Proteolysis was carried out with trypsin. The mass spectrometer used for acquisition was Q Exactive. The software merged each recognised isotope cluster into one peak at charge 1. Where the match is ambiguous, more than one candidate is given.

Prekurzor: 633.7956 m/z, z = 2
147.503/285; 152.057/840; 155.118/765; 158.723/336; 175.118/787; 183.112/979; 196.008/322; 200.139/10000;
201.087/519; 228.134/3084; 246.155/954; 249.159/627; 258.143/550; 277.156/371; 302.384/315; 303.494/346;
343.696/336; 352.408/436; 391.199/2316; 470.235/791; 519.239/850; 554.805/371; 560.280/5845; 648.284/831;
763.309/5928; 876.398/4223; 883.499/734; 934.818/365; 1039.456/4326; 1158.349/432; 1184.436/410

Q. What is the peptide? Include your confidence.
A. NLYIN[+0.9840]ENEEK
Confidence: confident

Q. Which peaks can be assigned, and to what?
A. 200.139 -> a_2; 763.309 -> y_6; 1039.456 -> y_8; 876.398 -> y_7; 228.134 -> b_2; 391.199 -> b_3; 519.239 -> y_4; 648.284 -> y_5; 249.159 -> internal-LY-CO; 258.143 -> y_2-H2O; 277.156 -> internal-LY

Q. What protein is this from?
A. Cytosolic carboxypeptidase 1 (ccpp-1, O76373), residues 684 to 693.

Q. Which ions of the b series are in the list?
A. b2 and b3.

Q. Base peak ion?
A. The identity of the m/z 200.139 peak is a_2: the first 2 residues (NL), charge 1+, minus CO.

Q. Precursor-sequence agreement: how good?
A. The error is -0.7 ppm relative to the theoretical m/z of 633.7961.